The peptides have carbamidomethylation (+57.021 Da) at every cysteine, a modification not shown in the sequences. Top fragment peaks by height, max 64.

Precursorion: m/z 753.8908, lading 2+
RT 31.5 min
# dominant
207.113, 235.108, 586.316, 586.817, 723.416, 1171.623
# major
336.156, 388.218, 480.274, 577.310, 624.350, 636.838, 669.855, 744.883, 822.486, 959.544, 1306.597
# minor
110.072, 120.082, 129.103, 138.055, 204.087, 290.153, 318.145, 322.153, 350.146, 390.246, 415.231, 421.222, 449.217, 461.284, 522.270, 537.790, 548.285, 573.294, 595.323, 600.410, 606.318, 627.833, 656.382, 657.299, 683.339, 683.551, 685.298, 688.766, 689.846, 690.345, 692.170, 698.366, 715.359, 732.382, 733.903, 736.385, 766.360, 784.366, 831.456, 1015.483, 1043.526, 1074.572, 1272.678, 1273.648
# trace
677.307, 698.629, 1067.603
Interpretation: SFTPDHVVYARSK (near certain, 99%)
Mods: none
Chemical formula: C68H103N19O20
Error: +2.9 ppm
Share of listed intensity explained: 74%
Source protein: Caveolae-associated protein 1 (CAVIN1, Q6NZI2)
Species: Homo sapiens
Observed mass: 1505.767 Da
Explained peaks: 110.072 (imm H), 120.082 (imm F), 129.103 (y_1-H2O), 207.113 (a_2), 235.108 (b_2), 318.145 (b_3-H2O), 336.156 (b_3), 350.146 (internal-PDH), 390.246 (y_3), 449.217 (internal-PDHV), 461.284 (y_4), 480.274 (y_8²⁺), 537.790 (y_9²⁺), 548.285 (internal-PDHVV), 577.310 (y_10-H2O²⁺), 586.316 (y_10²⁺), 586.817 (y_10²⁺ isotope), 624.350 (y_5), 627.833 (y_11-H2O²⁺), 636.838 (y_11²⁺), 657.299 (a_6), 685.298 (b_6), 723.416 (y_6), 744.883 (precursor-H2O²⁺), 766.360 (b_7-H2O), 784.366 (b_7), 822.486 (y_7), 959.544 (y_8), 1074.572 (y_9), 1171.623 (y_10), 1272.678 (y_11), 1273.648 (b_11)

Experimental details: The specimen is from Homo sapiens. Digested with trypsin. Fragmentation = HCD.